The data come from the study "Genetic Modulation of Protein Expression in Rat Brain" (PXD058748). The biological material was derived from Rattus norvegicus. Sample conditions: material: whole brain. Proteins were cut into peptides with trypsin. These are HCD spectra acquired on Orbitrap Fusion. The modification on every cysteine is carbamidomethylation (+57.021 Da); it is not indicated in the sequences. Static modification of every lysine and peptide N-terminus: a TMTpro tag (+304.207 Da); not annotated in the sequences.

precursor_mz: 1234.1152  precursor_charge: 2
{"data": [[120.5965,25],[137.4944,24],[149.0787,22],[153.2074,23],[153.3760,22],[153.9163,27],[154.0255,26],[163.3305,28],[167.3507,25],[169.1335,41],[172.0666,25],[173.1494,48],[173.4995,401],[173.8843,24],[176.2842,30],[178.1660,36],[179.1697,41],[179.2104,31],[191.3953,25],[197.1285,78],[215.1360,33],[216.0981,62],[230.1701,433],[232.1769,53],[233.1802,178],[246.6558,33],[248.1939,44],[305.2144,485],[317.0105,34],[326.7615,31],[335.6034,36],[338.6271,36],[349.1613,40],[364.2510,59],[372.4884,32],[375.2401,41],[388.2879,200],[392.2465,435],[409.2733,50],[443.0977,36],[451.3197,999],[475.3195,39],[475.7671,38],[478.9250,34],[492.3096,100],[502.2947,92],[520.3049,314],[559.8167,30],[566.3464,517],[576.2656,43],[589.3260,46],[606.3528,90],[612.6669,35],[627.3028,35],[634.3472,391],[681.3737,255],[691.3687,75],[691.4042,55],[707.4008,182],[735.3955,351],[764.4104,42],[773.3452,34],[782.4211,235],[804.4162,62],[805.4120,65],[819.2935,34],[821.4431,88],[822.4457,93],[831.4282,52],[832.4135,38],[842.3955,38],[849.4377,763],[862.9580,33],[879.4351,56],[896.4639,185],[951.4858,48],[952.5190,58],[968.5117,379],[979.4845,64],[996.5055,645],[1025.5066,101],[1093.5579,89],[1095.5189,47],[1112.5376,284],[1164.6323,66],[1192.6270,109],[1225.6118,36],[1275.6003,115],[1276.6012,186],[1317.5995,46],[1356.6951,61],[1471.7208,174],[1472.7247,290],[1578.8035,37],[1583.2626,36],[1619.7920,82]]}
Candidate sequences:
#1 SQNTNFPVYSENTDDK (confidence 99%)
Calculated mass: 2466.2160 Da
Precursor error: -0.1 ppm
Explained intensity: 71%
From protein: Adenomatous polyposis coli protein (Apc, P70478)
Position in protein: 1068-1083
Precursor neutral mass: 2466.216 Da
Peak assignments: y1+ +K 451.3197, y2+ +D 566.3464, y3+ +D 681.3737, y4+ +T 782.4211, y5+ +N 896.4639, y6+ +E 1025.5066, y7+ +S 1112.5376, y8+ +Y 1275.6003, y10+ +PV 1471.7208, b1+ +S 392.2465, b2+ +Q 520.3049, b3+ +N 634.3472, b4+ +T 735.3955, b5+ +N 849.4377, b6+ +F 996.5055, b7+ +P 1093.5579, b8+ +V 1192.6270, y4-H2O+ 764.4104, y5-NH3+ 879.4351, y7-NH3+ 1095.5189, b2-H2O+ 502.2947, b5-H2O+ 831.4282, b5-NH3+ 832.4135, b6-NH3+ 979.4845, a1+ 364.2510, a2+ 492.3096, a3+ 606.3528, a4+ 707.4008, a5+ 821.4431, a6+ 968.5117, a8+ 1164.6323, p-NH3++ 1225.6118, int(PV-CO) 169.1335, int(PV) 197.1285, int(NT) 216.0981, int(PVYSE) 576.2656, intact tag 305.2144, a5+ 13C 822.4457, y10+ 13C 1472.7247